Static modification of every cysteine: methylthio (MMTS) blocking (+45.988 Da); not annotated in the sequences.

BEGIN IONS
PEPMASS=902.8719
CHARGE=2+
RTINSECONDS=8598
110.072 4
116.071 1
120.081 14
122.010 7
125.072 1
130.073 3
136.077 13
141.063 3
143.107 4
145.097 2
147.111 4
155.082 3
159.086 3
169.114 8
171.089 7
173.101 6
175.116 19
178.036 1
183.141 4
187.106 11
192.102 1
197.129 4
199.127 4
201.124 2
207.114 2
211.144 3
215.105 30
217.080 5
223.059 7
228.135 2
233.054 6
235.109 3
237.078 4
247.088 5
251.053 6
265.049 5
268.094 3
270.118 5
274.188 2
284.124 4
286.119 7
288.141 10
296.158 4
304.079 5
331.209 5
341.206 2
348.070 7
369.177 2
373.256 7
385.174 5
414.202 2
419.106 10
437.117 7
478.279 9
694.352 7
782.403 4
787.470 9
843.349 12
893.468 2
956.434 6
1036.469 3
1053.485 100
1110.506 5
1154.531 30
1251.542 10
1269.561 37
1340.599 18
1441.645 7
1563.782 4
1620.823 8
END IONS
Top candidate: VDCTADTPLCSEFGVR - almost certain, 99%
Modifications: only the fixed ones
Chemical formula: C73H117N19O26S4
Precursor mass error: -0.4 ppm
Bond coverage: 12 of 15
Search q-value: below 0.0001
Precursor neutral mass: 1803.729 Da
Order taken from the database: V1-D2, S11-E12, V15-R16
Peak labels: 1053.485: y9 | 1269.561: y11 | 215.105: b2 | 1154.531: y10 | 1340.599: y12 | 120.081: imm F | 843.349: y7 | 187.106: a2 | 1251.542: y11-H2O | 478.279: y4 | 437.117: internal-DCTA | 694.352: y6 | 1441.645: y13 | 223.059: internal-CT-CO | 956.434: y8 | 251.053: internal-CT | 217.080: internal-DT | 331.209: y3 | 385.174: internal-ADTP | 1036.469: y9-NH3 | 211.144: internal-PL | 274.188: y2

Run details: Biological source: Gallus gallus. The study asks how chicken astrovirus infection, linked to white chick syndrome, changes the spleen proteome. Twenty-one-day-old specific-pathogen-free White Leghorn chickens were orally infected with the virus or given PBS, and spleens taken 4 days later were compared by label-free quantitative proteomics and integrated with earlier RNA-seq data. Experimental condition: strain: specific-pathogen-free White Leghorn; material: spleen; time: 4 days post-infection. Peptides were produced with trypsin as the protease. MS/MS acquired on Q Exactive.